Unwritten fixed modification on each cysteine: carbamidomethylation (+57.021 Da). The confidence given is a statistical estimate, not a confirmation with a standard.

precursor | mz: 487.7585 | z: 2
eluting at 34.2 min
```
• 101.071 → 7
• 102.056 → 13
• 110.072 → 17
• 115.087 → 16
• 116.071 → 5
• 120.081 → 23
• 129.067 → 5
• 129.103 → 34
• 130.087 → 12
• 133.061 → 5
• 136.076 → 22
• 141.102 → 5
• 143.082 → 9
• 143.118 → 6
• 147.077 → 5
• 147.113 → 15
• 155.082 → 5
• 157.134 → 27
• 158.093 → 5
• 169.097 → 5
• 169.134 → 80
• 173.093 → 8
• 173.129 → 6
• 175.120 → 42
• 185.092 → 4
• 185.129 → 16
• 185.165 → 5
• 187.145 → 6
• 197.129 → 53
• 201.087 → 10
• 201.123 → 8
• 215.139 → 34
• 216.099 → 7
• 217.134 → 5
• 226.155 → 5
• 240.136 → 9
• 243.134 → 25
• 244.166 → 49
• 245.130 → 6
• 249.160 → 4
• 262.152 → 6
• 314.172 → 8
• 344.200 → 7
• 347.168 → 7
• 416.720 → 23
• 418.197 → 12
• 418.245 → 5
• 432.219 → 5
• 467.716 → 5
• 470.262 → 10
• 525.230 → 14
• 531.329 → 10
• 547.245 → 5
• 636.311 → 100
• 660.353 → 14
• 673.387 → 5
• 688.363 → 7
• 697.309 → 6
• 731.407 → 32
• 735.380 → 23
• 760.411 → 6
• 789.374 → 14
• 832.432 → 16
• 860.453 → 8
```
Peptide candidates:
- AAPVFAAGDR - high
Chemical formula: C43H67N13O13; Precursor mass error: +4.4 ppm; Explained intensity: 29%; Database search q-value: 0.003; Peptide ends: one end was not made by the enzyme; Residues the ladder does not order: F5-A7, G8-D9
Peak identities: y6 = 636.31, y1 = 175.12, y8++ = 416.72, immonium F = 120.08, y7 = 735.38, a2 = 115.09, y8 = 832.43, b2 = 143.08, b3 = 240.14, PVF internal = 344.20, y3 = 347.17, y1-NH3 = 158.09

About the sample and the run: Protein digestion was performed with trypsin. The mass spectrometer used was Q Exactive, with HCD as the fragmentation method.